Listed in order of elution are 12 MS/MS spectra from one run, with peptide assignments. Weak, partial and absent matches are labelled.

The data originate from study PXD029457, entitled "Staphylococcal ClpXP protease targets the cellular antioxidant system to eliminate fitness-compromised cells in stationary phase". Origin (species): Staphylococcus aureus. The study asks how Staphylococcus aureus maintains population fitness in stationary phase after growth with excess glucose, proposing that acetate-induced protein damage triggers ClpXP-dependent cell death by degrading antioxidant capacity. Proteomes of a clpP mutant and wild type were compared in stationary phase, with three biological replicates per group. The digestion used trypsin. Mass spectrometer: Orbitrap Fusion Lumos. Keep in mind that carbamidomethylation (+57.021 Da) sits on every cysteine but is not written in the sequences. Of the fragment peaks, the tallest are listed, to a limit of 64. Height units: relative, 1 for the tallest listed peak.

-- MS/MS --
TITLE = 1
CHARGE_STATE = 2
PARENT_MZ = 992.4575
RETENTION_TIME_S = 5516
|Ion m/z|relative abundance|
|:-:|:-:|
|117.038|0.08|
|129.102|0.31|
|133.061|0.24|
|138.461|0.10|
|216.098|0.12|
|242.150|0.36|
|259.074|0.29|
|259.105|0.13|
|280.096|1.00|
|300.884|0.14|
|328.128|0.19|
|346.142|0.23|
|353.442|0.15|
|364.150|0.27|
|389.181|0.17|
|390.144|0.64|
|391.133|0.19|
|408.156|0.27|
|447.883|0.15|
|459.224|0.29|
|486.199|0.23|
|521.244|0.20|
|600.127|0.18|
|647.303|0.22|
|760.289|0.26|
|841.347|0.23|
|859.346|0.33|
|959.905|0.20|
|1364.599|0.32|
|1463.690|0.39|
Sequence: EFSLKPMDSEEAVLQM[Oxidation]N
Reliability: 90%
PTMs: oxidation on M16 | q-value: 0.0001 | From protein: Ribosome hibernation promotion factor (hpf, Q99VM3) | Species: Staphylococcus aureus
Marked peaks:
| m/z | ion |
|---|---|
| 133.061 | y1 |
| 216.098 | y2-CH4SO |
| 242.150 | int LQ |
| 259.105 | b2-H2O |
| 280.096 | y2 |
| 346.142 | b3-H2O |
| 364.150 | b3 |
| 390.144 | y3-H2O |
| 391.133 | y3-NH3 |
| 408.156 | y3 |
| 459.224 | b4-H2O |
| 521.244 | y4 |
| 1364.599 | b12 |
| 1463.690 | b13 |

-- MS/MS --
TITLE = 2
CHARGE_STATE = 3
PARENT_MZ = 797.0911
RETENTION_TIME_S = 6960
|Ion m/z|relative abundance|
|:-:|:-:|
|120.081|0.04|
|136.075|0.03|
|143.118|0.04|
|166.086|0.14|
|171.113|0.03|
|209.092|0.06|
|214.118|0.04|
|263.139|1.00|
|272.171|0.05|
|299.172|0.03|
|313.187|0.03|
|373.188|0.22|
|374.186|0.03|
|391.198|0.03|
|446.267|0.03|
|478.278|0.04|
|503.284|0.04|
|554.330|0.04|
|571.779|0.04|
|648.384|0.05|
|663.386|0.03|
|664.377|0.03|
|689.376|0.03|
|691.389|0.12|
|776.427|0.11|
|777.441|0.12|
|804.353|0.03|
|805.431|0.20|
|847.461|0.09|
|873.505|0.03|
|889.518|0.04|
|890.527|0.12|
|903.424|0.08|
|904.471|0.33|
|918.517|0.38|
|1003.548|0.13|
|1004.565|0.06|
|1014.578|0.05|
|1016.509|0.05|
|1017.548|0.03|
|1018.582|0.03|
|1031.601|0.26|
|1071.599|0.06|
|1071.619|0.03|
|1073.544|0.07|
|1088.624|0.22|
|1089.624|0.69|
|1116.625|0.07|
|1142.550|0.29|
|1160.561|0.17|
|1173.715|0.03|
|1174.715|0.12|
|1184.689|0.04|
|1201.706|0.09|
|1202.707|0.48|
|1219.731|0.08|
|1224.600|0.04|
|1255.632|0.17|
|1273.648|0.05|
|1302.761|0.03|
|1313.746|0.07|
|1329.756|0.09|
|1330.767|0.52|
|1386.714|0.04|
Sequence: SYLTSHDVLGSIIVGASSVDQLK
Reliability: 99%
PTMs: none | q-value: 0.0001
Marked peaks:
| m/z | ion |
|---|---|
| 136.075 | Y immonium |
| 503.284 | y4 |
| 571.779 | b11-H2O 2+ |
| 689.376 | y6 |
| 776.427 | y7 |
| 804.353 | b7 |
| 847.461 | y8 |
| 903.424 | b8 |
| 904.471 | y9 |
| 1003.548 | y10 |
| 1016.509 | b9 |
| 1073.544 | b10 |
| 1116.625 | y11 |
| 1142.550 | b11-H2O |
| 1160.561 | b11 |
| 1255.632 | b12-H2O |
| 1273.648 | b12 |
| 1386.714 | b13 |

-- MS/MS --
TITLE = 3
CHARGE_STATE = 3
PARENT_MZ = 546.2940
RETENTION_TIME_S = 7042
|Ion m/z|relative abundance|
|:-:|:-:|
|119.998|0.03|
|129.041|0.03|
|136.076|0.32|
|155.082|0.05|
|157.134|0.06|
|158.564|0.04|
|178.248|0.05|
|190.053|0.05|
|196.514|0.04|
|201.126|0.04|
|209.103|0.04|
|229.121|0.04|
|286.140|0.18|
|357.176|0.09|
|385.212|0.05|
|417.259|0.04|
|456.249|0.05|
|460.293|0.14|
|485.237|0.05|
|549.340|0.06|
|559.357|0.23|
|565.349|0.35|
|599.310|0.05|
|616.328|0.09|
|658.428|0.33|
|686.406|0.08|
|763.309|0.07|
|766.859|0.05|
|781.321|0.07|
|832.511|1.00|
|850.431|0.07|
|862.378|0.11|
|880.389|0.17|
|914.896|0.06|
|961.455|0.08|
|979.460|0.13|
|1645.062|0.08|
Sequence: EAGFDPAAVVVVATIR with a sodium ion in place of a proton (+21.982 Da) (unlocalised)
Reliability: 40%
Runners-up: other (confidence 60%)
Marked peaks:
| m/z | ion |
|---|---|
| 460.293 | y4 |
| 559.357 | y5 |
| 658.428 | y6 |
| 763.309 | b8-H2O |
| 781.321 | b8 |
| 862.378 | b9-H2O |
| 880.389 | b9 |
| 961.455 | b10-H2O |
| 979.460 | b10 |

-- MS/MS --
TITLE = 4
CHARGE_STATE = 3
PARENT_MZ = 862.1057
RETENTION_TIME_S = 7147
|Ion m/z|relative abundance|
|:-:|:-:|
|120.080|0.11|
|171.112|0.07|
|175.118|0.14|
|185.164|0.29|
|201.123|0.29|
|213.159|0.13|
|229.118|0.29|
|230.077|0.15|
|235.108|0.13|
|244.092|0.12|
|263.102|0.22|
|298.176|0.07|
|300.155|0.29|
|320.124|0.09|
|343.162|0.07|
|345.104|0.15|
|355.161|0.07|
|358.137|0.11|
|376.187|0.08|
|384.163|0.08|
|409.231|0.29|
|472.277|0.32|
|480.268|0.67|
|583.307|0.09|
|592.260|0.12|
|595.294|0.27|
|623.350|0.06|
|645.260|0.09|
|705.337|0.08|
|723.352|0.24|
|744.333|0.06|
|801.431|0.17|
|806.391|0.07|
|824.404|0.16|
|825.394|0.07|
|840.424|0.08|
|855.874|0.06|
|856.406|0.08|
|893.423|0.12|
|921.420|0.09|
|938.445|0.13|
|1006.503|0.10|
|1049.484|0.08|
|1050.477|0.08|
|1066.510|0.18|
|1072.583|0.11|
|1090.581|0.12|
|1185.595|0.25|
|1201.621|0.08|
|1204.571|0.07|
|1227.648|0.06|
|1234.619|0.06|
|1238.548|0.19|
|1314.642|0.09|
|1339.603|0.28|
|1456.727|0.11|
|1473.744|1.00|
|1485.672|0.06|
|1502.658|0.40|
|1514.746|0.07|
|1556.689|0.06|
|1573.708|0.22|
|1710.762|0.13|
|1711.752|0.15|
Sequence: DIALEVDQNIPAADLLSTIHAHGGN
Reliability: 90%
PTMs: none | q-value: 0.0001
Marked peaks:
| m/z | ion |
|---|---|
| 201.123 | a2 |
| 229.118 | b2 |
| 230.077 | y3-NH3 |
| 300.155 | b3 |
| 343.162 | int VDQ |
| 355.161 | int PAAD |
| 358.137 | int DQN |
| 384.163 | y4 |
| 592.260 | y6 |
| 705.337 | y7 |
| 806.391 | y8 |
| 893.423 | y9 |
| 1006.503 | y10 |
| 1234.619 | y12 |
| 1456.727 | y15-NH3 |
| 1473.744 | y15 |

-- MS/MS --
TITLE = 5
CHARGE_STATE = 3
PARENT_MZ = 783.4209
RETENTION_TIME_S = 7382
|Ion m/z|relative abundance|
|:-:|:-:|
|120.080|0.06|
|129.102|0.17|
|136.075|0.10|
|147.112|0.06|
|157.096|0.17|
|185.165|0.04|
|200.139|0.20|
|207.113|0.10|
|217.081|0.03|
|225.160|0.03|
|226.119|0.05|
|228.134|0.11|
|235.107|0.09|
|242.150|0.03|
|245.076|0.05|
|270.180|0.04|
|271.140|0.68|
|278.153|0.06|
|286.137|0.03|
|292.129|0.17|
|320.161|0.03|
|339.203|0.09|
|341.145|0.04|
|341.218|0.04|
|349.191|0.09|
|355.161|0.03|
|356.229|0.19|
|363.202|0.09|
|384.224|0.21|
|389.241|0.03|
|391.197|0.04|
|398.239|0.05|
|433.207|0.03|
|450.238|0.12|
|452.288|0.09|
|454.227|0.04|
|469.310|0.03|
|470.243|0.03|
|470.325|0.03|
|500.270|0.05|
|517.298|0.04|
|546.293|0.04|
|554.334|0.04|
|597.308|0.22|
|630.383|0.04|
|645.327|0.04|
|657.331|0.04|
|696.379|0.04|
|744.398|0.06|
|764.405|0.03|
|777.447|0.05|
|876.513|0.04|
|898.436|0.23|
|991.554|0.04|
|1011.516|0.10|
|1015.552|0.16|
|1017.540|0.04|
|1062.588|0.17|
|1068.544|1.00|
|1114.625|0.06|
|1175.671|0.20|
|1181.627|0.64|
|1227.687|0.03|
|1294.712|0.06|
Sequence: DELPLPENVNIVTK[Acetyl]VNNEIR
Reliability: 30%
Runners-up: other (confidence 70%)
Marked peaks:
| m/z | ion |
|---|---|
| 217.081 | a2 |
| 245.076 | b2 |
| 645.327 | y5 |
| 744.398 | y6 |
| 1015.552 | y8 |
| 1114.625 | y9 |
| 1227.687 | y10 |

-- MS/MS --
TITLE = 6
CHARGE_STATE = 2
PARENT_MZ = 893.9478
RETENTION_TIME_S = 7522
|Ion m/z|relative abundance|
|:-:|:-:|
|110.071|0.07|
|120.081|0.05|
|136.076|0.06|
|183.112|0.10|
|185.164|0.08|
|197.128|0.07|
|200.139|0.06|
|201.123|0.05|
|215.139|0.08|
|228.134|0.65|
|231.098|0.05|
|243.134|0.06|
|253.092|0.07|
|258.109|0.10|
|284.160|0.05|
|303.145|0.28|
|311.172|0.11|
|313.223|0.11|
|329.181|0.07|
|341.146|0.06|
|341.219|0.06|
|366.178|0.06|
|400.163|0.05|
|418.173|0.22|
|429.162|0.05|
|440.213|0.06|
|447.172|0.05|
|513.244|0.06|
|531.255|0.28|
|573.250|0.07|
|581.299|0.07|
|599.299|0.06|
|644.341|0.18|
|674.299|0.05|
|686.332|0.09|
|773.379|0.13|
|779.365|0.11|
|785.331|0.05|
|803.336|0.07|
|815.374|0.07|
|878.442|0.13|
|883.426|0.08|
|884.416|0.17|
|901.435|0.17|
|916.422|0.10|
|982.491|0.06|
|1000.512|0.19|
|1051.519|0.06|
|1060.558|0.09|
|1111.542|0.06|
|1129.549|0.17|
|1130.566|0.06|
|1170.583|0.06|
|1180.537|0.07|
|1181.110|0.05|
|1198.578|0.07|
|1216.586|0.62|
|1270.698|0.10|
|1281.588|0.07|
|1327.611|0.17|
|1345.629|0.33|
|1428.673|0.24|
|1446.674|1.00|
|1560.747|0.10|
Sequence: AGVITESEVQEIIDHF
Reliability: 99%
PTMs: none | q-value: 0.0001 | From protein: Formate acetyltransferase (pflB, Q99WZ7) | Species: Staphylococcus aureus
Marked peaks:
| m/z | ion |
|---|---|
| 110.071 | H immonium |
| 120.081 | F immonium |
| 197.128 | int IT-H2O |
| 200.139 | a3 |
| 215.139 | int IT |
| 228.134 | b3 |
| 231.098 | int TE |
| 243.134 | int EI |
| 253.092 | int DH |
| 258.109 | int QE |
| 303.145 | y2 |
| 313.223 | a4 |
| 341.219 | b4 |
| 366.178 | int IDH |
| 400.163 | y3-H2O |
| 418.173 | y3 |
| 447.172 | int TESE |
| 513.244 | y4-H2O |
| 531.255 | y4 |
| 644.341 | y5 |
| 773.379 | y6 |
| 883.426 | y7-H2O |
| 884.416 | y7-NH3 |
| 901.435 | y7 |
| 982.491 | y8-H2O |
| 1000.512 | y8 |
| 1111.542 | y9-H2O |
| 1129.549 | y9 |
| 1198.578 | y10-H2O |
| 1216.586 | y10 |
| 1327.611 | y11-H2O |
| 1345.629 | y11 |
| 1428.673 | y12-H2O |
| 1446.674 | y12 |

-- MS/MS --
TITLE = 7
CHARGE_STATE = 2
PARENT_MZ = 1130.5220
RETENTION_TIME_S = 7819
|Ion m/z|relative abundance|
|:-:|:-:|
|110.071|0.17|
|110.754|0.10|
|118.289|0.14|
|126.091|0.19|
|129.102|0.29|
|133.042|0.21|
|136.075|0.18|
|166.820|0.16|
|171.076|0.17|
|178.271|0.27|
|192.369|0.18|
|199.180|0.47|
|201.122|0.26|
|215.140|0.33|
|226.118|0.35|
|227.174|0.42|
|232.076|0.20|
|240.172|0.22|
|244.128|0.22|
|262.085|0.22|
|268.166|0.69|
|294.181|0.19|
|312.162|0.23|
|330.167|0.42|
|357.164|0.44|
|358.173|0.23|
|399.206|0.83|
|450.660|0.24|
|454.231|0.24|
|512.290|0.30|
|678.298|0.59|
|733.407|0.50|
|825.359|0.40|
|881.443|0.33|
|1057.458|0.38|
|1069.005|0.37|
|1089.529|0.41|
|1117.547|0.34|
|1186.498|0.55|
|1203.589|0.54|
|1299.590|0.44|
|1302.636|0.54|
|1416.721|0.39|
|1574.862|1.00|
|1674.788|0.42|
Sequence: AANTLDFDILETMFTDEEGK
Reliability: 85%
Runners-up: other (confidence 15%)
PTMs: none | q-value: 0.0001
Marked peaks:
| m/z | ion |
|---|---|
| 129.102 | y1-H2O |
| 330.167 | int TLD |
| 358.173 | b4 |
| 454.231 | b5-NH3 |
| 678.298 | y6 |
| 825.359 | y7 |
| 1057.458 | y9 |
| 1186.498 | y10 |
| 1203.589 | b11 |
| 1299.590 | y11 |
| 1674.788 | y14 |

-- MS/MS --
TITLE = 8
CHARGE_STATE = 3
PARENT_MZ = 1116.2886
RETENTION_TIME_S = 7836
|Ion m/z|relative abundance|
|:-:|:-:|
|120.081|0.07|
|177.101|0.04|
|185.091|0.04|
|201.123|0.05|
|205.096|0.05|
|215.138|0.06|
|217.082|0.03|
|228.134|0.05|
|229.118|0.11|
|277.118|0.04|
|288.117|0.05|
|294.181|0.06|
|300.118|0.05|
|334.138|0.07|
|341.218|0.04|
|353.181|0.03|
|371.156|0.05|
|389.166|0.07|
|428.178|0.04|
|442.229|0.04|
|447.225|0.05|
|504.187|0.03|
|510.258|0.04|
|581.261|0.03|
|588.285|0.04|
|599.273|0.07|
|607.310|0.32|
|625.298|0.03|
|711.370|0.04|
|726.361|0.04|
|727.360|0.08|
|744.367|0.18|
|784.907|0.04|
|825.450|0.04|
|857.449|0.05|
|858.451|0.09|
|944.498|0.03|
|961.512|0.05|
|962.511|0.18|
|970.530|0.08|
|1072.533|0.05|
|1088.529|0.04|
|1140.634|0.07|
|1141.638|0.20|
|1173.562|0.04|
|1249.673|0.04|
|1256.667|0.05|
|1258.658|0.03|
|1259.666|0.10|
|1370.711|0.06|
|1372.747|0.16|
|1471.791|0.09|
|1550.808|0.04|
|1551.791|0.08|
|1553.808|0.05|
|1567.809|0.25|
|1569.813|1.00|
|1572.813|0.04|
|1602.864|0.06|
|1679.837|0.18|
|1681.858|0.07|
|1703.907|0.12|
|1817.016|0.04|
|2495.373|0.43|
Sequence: unidentified

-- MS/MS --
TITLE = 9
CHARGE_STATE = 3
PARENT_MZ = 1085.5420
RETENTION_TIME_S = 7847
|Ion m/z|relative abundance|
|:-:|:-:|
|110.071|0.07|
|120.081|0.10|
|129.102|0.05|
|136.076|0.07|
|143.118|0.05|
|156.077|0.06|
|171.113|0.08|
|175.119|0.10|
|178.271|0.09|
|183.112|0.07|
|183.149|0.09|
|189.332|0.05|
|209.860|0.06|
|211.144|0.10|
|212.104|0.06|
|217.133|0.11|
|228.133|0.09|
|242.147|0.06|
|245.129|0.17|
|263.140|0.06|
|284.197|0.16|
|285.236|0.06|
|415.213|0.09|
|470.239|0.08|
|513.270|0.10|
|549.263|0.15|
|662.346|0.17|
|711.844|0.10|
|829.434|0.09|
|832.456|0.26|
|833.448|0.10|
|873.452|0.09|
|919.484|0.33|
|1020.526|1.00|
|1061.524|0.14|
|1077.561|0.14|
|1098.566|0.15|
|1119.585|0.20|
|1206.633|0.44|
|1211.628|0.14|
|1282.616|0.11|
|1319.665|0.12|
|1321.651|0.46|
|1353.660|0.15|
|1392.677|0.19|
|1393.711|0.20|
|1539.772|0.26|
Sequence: VQTGDSVFAMGNPLGLQFAN[Deamidated]SVTSGIISASER
Reliability: 90%
PTMs: deamidation on N20 | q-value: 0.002
Marked peaks:
| m/z | ion |
|---|---|
| 120.081 | F immonium |
| 143.118 | int LG-CO |
| 171.113 | int LG |
| 175.119 | y1 |
| 183.149 | int PL-CO |
| 211.144 | int PL |
| 212.104 | int NP |
| 228.133 | b2 |
| 284.197 | int LGL |
| 549.263 | y5 |
| 662.346 | y6 |
| 832.456 | y8 |
| 919.484 | y9 |
| 1020.526 | y10 |
| 1119.585 | y11 |
| 1206.633 | y12 |
| 1321.651 | y13 |
| 1392.677 | y14 |
| 1539.772 | y15 |

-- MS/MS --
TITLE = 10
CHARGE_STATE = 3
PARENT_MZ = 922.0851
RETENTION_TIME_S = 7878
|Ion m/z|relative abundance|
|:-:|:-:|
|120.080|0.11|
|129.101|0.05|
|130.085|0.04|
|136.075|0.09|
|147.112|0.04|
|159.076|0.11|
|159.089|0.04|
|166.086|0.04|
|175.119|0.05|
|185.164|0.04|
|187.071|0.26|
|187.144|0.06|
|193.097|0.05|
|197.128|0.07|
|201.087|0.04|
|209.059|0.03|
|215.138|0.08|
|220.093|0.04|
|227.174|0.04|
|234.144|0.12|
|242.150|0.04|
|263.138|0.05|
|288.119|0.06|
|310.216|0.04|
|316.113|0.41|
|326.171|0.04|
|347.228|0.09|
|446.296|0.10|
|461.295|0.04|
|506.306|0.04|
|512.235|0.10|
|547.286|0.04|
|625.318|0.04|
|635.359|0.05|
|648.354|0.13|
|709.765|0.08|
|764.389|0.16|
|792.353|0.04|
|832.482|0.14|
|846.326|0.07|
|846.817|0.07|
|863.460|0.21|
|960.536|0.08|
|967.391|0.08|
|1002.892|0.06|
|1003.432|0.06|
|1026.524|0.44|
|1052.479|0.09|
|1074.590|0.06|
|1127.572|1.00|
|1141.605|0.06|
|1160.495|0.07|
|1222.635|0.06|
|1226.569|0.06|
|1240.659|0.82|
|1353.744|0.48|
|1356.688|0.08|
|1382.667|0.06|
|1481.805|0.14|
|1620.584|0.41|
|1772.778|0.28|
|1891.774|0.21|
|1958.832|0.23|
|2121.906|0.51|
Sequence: DAEITIYADGSDESDAIQAISDVLSK plus a calcium ion in place of two protons (+37.947 Da), site not determined
Reliability: 90%
Marked peaks:
| m/z | ion |
|---|---|
| 129.101 | y1-H2O |
| 130.085 | y1-NH3 |
| 136.075 | Y immonium |
| 147.112 | y1 |
| 159.076 | a2 |
| 187.071 | b2 |
| 215.138 | y4-NH3 2+ |
| 234.144 | y2 |
| 288.119 | a3 |
| 316.113 | b3 |
| 347.228 | y3 |
| 446.296 | y4 |
| 512.235 | b5-H2O |
| 625.318 | b6-H2O |
| 648.354 | y6 |
| 832.482 | y8 |
| 960.536 | y9 |
| 1620.584 | b15 |
| 1772.778 | y17 |
| 1958.832 | y19 |
| 2121.906 | y20 |

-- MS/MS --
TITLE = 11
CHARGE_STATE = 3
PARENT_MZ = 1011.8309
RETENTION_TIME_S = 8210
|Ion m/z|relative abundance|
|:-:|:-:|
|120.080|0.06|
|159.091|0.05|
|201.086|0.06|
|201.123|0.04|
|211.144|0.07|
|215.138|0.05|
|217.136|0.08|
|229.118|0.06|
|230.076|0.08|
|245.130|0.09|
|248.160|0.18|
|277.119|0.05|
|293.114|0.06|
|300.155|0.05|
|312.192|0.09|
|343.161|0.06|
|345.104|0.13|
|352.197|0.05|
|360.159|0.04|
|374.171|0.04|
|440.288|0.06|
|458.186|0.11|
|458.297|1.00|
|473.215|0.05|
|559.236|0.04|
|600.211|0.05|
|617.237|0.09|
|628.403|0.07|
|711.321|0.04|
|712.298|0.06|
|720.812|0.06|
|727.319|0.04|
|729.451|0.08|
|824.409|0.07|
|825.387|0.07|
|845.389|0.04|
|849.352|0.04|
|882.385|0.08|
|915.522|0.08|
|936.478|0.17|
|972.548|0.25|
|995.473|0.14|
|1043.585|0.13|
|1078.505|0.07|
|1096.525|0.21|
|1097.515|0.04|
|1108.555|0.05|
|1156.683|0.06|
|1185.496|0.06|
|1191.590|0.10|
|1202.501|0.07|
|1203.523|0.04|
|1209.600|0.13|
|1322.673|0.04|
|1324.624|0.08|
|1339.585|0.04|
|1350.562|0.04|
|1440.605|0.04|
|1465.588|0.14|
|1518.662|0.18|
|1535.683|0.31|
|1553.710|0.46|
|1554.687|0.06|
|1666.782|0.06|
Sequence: NAQN[Deamidated]GMSTSLSEEDIAEVIAGWTGIPLTK
Reliability: 80%
Runners-up: N[Deamidated]AQNGMSTSLSEEDIAEVIAGWTGIPLTK (confidence 10%)
Localization is not certain.
From protein: ATP-dependent Clp protease ATP-binding subunit ClpC (clpC, Q99W78) | Species: Staphylococcus aureus
Marked peaks (first sequence):
| m/z | ion |
|---|---|
| 159.091 | W immonium |
| 248.160 | y2 |
| 300.155 | int DIA |
| 312.192 | int PLT |
| 440.288 | y4-H2O |
| 458.297 | y4 |
| 600.211 | b6-NH3 |
| 617.237 | b6 |
| 628.403 | y6 |
| 729.451 | y7 |
| 915.522 | y8 |
| 972.548 | y9 |
| 1043.585 | y10 |
| 1156.683 | y11 |
| 1350.562 | b13 |
| 1465.588 | b14 |

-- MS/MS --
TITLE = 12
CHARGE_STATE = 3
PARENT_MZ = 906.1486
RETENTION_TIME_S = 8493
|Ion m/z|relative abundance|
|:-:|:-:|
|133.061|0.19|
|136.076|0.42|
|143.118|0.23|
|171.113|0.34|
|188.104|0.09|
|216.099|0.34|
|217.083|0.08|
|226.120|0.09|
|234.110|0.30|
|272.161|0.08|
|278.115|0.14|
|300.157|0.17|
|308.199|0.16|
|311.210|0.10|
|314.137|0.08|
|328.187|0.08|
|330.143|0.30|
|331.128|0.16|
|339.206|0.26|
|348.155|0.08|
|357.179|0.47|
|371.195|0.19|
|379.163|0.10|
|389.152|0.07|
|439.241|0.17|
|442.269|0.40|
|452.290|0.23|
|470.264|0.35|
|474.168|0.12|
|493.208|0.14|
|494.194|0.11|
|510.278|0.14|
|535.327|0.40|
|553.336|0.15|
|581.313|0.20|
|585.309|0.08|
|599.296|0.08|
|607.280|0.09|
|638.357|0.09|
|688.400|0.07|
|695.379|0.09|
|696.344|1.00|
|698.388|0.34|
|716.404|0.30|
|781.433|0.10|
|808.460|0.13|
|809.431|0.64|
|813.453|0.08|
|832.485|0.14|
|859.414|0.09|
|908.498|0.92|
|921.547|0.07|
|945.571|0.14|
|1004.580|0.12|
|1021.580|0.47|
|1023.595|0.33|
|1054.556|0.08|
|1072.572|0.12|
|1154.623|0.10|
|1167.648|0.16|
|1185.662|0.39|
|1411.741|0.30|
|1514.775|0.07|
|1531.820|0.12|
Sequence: AVEGIPAGLLTYPPLMAADIVLYNTN
Reliability: 90%
PTMs: none | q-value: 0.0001 | From protein: Tryptophan--tRNA ligase (trpS, P67592) | Species: Staphylococcus aureus
Marked peaks:
| m/z | ion |
|---|---|
| 133.061 | y1 |
| 136.076 | Y immonium |
| 143.118 | a2 |
| 171.113 | b2 |
| 216.099 | y2-H2O |
| 217.083 | y2-NH3 |
| 226.120 | int PAG |
| 234.110 | y2 |
| 272.161 | a3 |
| 300.157 | b3 |
| 308.199 | int PPL |
| 328.187 | int DIV |
| 330.143 | y3-H2O |
| 331.128 | y3-NH3 |
| 339.206 | int GIPA |
| 348.155 | y3 |
| 357.179 | b4 |
| 371.195 | int AADI |
| 379.163 | int YNT |
| 389.152 | int MAAD |
| 439.241 | int PPLM |
| 442.269 | a5 |
| 452.290 | int PAGLL |
| 470.264 | b5 |
| 493.208 | y4-H2O |
| 494.194 | y4-NH3 |
| 510.278 | int PPLMA |
| 553.336 | int PAGLLT |
| 581.313 | int PPLMAA |
| 607.280 | y5-NH3 |
| 638.357 | b7 |
| 695.379 | b8 |
| 808.460 | b9 |
| 921.547 | b10 |
| 1004.580 | b11-H2O |
| 1167.648 | b12-H2O |
| 1185.662 | b12 |
| 1514.775 | y14-NH3 |